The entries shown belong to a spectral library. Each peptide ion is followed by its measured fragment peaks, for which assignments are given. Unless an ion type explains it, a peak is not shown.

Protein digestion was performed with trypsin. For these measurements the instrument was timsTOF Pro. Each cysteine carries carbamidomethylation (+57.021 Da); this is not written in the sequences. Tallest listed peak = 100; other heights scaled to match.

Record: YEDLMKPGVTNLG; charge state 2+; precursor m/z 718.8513
(265.114,14)(a2+) (408.135,75)(b3+) (521.216,25)(b4+) (582.321,27)(internal PGVTNL) (624.787,15)(b11++)
(652.255,22)(b5+) (657.357,62)(y7+) (785.441,100)(y8+) (1033.493,55)(b9+) (1127.576,19)(y11-NH3+)
(1144.584,14)(y11+)
Certainty: 0.99

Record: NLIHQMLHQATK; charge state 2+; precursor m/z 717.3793
(231.130,26)(y2-NH3+) (248.155,36)(y2+) (319.202,23)(y3+) (341.213,38)(b3+) (447.255,65)(y4+)
(478.273,16)(b4+) (485.251,25)(b8-H2O++) (494.260,25)(b8++) (510.243,33)(internal IHQM) (547.276,100)(y9++)
(558.288,52)(b9++) (584.306,62)(y5+) (593.806,42)(b10++) (595.303,19)(y10-NH3++) (603.822,54)(y10++)
(606.321,33)(b5+) (635.320,32)(b11-H2O++) (697.398,17)(y6+) (708.377,95)(precursor-H2O++) (828.427,94)(y7+)
(850.457,36)(b7+) (939.464,22)(y8-NH3+) (956.484,70)(y8+) (1093.553,36)(y9+) (1115.558,26)(b9+)
Certainty: 0.99